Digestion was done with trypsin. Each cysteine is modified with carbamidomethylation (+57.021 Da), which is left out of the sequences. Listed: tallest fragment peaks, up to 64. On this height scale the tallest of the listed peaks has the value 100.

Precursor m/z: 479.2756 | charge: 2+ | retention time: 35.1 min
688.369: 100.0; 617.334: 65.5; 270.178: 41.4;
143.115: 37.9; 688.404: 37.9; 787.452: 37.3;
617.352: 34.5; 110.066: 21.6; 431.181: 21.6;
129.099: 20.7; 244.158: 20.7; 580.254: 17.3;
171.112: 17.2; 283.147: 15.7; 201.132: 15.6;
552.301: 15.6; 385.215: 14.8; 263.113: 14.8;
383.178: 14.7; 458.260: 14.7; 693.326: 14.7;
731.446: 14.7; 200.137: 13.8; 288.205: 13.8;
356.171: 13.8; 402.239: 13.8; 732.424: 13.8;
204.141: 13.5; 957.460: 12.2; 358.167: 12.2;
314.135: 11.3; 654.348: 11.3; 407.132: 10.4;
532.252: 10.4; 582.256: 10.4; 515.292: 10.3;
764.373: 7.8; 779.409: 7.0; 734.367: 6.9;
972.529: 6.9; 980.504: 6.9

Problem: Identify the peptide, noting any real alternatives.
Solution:
1. GLVASQNLR (confidence 0.98)

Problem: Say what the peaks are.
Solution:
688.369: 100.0 y6; 617.334: 65.5 y5; 270.178: 41.4 b3;
143.115: 37.9 a2; 688.404: 37.9 ?; 787.452: 37.3 y7;
617.352: 34.5 ?; 110.066: 21.6 ?; 431.181: 21.6 ?;
129.099: 20.7 ?; 244.158: 20.7 ?; 580.254: 17.3 ?;
171.112: 17.2 b2; 283.147: 15.7 ?; 201.132: 15.6 ?;
552.301: 15.6 ?; 385.215: 14.8 y3-NH3; 263.113: 14.8 ?;
383.178: 14.7 ?; 458.260: 14.7 ?; 693.326: 14.7 ?;
731.446: 14.7 ?; 200.137: 13.8 ?; 288.205: 13.8 y2;
356.171: 13.8 ?; 402.239: 13.8 y3; 732.424: 13.8 ?;
204.141: 13.5 ?; 957.460: 12.2 ?; 358.167: 12.2 ?;
314.135: 11.3 ?; 654.348: 11.3 ?; 407.132: 10.4 ?;
532.252: 10.4 ?; 582.256: 10.4 ?; 515.292: 10.3 ?;
764.373: 7.8 ?; 779.409: 7.0 ?; 734.367: 6.9 ?;
972.529: 6.9 ?; 980.504: 6.9 ?